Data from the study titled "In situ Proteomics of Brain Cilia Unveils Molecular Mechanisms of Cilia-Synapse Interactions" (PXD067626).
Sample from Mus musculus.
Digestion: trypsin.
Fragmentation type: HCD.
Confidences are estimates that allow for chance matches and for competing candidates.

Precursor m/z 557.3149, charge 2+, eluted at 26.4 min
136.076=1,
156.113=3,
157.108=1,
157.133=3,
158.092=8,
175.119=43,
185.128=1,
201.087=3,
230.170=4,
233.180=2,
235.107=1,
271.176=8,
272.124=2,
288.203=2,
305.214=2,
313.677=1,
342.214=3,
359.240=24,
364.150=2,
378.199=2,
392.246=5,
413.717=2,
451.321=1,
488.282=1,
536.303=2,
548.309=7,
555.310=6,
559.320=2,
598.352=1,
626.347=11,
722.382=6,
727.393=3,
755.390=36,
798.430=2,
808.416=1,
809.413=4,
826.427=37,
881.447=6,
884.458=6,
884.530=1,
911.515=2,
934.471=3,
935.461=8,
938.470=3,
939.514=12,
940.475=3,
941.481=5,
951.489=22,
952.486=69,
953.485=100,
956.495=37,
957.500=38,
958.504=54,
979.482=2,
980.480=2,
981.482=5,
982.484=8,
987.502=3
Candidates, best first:
#1 [TMTpro]-SYAEALR: almost certain, 99%
Mods: a TMTpro tag on the N-terminus
Formula: C43[13C]7H81N11[15N]2O15
Precursor mass error: +0.2 ppm
Explained intensity: 36%
Bonds covered: 6 of 6
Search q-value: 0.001
Precursor neutral mass: 1112.615 Da
Specificity: one end was not made by the enzyme
Residues whose order the peaks leave open: none
Annotated peaks: imm Y at 136.076; y1-H2O at 157.108; y1-NH3 at 158.092; y1 at 175.119; y2-NH3 at 271.176; AEA internal at 272.124; y2 at 288.203; cleaved tag at 305.214; y3-NH3 at 342.214; y3 at 359.240; YAE internal at 364.150; b1 at 392.246; y4 at 488.282; precursor-H2O++ at 548.309; b2 at 555.310; y5 at 559.320; a3 at 598.352; b3 at 626.347; y6 at 722.382; a4 at 727.393; b4 at 755.390; a5 at 798.430; b5-H2O at 808.416; b5 at 826.427; a6 at 911.515; b6 at 939.514